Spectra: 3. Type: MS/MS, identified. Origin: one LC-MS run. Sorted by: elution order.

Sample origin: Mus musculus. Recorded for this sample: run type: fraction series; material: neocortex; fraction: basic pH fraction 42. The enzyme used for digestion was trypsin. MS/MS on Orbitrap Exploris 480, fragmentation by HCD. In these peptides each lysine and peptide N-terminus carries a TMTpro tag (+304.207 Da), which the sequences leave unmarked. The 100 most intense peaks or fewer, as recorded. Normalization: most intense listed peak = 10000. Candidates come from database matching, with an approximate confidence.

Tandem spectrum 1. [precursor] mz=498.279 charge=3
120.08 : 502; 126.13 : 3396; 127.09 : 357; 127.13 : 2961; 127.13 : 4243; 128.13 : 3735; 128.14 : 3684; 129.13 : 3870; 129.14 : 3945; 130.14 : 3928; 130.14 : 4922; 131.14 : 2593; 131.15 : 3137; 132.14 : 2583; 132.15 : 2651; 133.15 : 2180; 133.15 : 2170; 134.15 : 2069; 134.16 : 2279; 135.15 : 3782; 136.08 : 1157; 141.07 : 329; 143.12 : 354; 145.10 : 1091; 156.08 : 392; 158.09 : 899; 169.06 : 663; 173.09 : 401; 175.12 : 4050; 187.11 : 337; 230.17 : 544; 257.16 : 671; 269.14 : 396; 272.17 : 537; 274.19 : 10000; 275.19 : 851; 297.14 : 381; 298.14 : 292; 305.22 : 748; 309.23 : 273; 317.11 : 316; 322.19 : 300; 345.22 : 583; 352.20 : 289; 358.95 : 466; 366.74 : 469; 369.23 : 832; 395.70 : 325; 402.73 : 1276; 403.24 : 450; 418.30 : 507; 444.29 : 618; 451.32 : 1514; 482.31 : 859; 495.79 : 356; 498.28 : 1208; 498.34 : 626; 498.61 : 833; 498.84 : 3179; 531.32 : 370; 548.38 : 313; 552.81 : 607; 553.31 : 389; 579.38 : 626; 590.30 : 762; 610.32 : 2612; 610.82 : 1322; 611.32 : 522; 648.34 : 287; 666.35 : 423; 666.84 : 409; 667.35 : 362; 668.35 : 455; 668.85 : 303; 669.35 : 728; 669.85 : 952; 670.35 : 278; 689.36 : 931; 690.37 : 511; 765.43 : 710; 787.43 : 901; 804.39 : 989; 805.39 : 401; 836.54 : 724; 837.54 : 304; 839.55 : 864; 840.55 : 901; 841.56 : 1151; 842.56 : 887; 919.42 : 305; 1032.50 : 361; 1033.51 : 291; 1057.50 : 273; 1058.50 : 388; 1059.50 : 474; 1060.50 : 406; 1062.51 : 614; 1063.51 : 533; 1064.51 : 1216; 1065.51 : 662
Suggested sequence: RLDDVSNDVR (0.99)
Matched peaks: reporter at 126.13, reporter at 127.13, reporter at 127.13, reporter at 128.13, reporter at 128.14, reporter at 129.13, reporter at 129.14, reporter at 130.14, reporter at 130.14, reporter at 131.14, reporter at 131.15, reporter at 132.14, reporter at 132.15, reporter at 133.15, reporter at 133.15, reporter at 134.15, reporter at 134.16, reporter at 135.15, y(1)-NH3 at 158.09, y(1) at 175.12, internal VS at 187.11, y(2)-NH3 at 257.16, y(2) at 274.19, y(2)+i at 275.19, whole tag at 305.22, internal SND at 317.11, b(3)^2 at 345.22, b(4)^2 at 402.73, b(4)^2+i at 403.24, b(6)^2 at 495.79, precursor^3 at 498.28, precursor^3+i at 498.61, b(7)^2 at 552.81, b(7)^2+i at 553.31, y(5) at 590.30, b(8)^2 at 610.32, b(8)^2+i at 610.82, b(8)^2+2i at 611.32, y(6) at 689.36, y(6)+i at 690.37, b(4)-NH3 at 787.43, y(7) at 804.39, y(7)+i at 805.39, y(8) at 919.42, y(9) at 1032.50, y(9)+i at 1033.51

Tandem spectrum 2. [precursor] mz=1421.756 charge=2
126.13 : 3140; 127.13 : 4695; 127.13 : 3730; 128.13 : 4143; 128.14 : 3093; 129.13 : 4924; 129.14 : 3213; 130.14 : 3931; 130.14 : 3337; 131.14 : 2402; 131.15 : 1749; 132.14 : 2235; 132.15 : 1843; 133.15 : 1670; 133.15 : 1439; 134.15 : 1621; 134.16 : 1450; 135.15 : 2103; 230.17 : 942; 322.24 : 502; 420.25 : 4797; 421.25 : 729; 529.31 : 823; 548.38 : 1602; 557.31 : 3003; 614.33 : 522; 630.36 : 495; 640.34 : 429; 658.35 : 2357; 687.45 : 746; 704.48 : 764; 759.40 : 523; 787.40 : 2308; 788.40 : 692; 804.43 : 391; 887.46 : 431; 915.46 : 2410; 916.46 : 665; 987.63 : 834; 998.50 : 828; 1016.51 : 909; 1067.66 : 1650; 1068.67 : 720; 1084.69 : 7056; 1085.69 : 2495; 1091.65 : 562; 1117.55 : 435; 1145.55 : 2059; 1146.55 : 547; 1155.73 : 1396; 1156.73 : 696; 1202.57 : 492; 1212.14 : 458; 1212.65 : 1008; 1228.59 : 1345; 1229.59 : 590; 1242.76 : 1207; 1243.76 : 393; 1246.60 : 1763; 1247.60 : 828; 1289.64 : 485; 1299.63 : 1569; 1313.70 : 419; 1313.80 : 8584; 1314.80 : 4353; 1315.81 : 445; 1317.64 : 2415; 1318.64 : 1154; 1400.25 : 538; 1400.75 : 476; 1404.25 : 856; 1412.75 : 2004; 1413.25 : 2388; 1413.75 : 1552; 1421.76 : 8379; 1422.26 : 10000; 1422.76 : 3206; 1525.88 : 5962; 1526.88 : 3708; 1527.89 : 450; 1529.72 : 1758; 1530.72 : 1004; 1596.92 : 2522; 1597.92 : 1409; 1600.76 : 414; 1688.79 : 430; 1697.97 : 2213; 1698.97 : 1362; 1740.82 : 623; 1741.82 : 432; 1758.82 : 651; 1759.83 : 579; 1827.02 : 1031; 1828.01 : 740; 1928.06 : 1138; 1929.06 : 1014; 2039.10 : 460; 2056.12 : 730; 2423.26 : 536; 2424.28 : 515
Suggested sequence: DHTEQTETAPDASAPPSVRPK (0.99)
Matched peaks: reporter at 126.13, reporter at 127.13, reporter at 127.13, reporter at 128.13, reporter at 128.14, reporter at 129.13, reporter at 129.14, reporter at 130.14, reporter at 130.14, reporter at 131.14, reporter at 131.15, reporter at 132.14, reporter at 132.15, reporter at 133.15, reporter at 133.15, reporter at 134.15, reporter at 134.16, reporter at 135.15, b(1) at 420.25, b(1)+i at 421.25, a(2) at 529.31, y(2) at 548.38, b(2) at 557.31, a(3) at 630.36, b(3)-H2O at 640.34, b(3) at 658.35, y(3)-NH3 at 687.45, y(3) at 704.48, a(4) at 759.40, b(4) at 787.40, b(4)+i at 788.40, a(5) at 887.46, b(5) at 915.46, b(5)+i at 916.46, y(6) at 987.63, b(6)-H2O at 998.50, b(6) at 1016.51, y(7)-NH3 at 1067.66, y(7)-NH3+i at 1068.67, y(7) at 1084.69, y(7)+i at 1085.69, a(7) at 1117.55, b(7) at 1145.55, b(7)+i at 1146.55, y(8) at 1155.73, y(8)+i at 1156.73, y(20)^2 at 1212.14, y(20)^2+i at 1212.65, b(8)-H2O at 1228.59, b(8)-H2O+i at 1229.59, y(9) at 1242.76, y(9)+i at 1243.76, b(8) at 1246.60, b(8)+i at 1247.60, a(9) at 1289.64, b(9)-H2O at 1299.63, y(10) at 1313.80, y(10)+i at 1314.80, y(10)+2i at 1315.81, b(9) at 1317.64, b(9)+i at 1318.64, precursor-H2O^2 at 1412.75, precursor-H2O^2+i at 1413.25, precursor-H2O^2+2i at 1413.75, precursor^2 at 1421.76, precursor^2+i at 1422.26, precursor^2+2i at 1422.76, y(12) at 1525.88, y(12)+i at 1526.88, y(12)+2i at 1527.89, b(11) at 1529.72, b(11)+i at 1530.72, y(13) at 1596.92, y(13)+i at 1597.92, b(12) at 1600.76, y(14) at 1697.97, y(14)+i at 1698.97, b(14)-H2O at 1740.82, b(14)-H2O+i at 1741.82, b(14) at 1758.82, b(14)+i at 1759.83, y(15) at 1827.02, y(15)+i at 1828.01, y(16) at 1928.06, y(16)+i at 1929.06, y(17)-NH3 at 2039.10, y(17) at 2056.12, y(20) at 2423.26, y(20)+i at 2424.28

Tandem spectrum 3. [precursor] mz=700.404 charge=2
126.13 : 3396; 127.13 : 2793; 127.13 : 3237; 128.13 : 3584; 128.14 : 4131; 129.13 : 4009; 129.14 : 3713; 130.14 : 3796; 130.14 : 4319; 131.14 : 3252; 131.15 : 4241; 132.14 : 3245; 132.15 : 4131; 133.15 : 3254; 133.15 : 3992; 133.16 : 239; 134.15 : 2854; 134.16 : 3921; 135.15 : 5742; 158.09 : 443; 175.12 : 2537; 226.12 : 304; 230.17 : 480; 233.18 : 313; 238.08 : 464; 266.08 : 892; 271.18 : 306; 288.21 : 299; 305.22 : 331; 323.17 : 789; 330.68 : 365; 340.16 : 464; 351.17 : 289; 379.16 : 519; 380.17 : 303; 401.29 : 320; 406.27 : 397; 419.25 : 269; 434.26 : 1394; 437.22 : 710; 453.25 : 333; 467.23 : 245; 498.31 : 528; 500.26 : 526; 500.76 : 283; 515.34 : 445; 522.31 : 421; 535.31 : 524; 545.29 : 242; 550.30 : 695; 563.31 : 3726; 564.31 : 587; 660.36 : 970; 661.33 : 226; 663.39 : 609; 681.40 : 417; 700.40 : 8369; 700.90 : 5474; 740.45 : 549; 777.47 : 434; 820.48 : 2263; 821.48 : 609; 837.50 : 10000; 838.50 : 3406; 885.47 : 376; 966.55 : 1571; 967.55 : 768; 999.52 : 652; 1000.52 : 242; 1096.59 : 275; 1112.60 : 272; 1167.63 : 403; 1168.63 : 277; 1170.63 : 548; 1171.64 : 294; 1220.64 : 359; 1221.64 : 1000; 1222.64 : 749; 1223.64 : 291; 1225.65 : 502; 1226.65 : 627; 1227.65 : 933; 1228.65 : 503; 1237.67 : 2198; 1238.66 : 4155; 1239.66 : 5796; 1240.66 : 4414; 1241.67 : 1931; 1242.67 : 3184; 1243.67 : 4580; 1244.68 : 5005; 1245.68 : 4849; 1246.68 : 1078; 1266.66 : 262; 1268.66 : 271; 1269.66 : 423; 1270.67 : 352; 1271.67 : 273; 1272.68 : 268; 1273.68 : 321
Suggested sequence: EEPPQNLLR (0.99)
Matched peaks: reporter at 126.13, reporter at 127.13, reporter at 127.13, reporter at 128.13, reporter at 128.14, reporter at 129.13, reporter at 129.14, reporter at 130.14, reporter at 130.14, reporter at 131.14, reporter at 131.15, reporter at 132.14, reporter at 132.15, reporter at 133.15, reporter at 133.15, reporter at 133.16, reporter at 134.15, reporter at 134.16, reporter at 135.15, y(1)-NH3 at 158.09, y(1) at 175.12, y(2)-NH3 at 271.18, y(2) at 288.21, whole tag at 305.22, internal PPQ at 323.17, internal PQN at 340.16, y(3) at 401.29, a(1) at 406.27, y(7)^2 at 419.25, b(1) at 434.26, internal PPQN at 437.22, internal PQNL at 453.25, y(4)-NH3 at 498.31, y(4) at 515.34, a(2) at 535.31, b(2)-H2O at 545.29, internal PPQNL at 550.30, b(2) at 563.31, b(2)+i at 564.31, b(3) at 660.36, internal PPQNLL at 663.39, precursor^2 at 700.40, precursor^2+i at 700.90, y(6) at 740.45, y(7)-NH3 at 820.48, y(7)-NH3+i at 821.48, y(7) at 837.50, y(7)+i at 838.50, b(5) at 885.47, y(8) at 966.55, y(8)+i at 967.55, b(6) at 999.52, b(6)+i at 1000.52, b(7) at 1112.60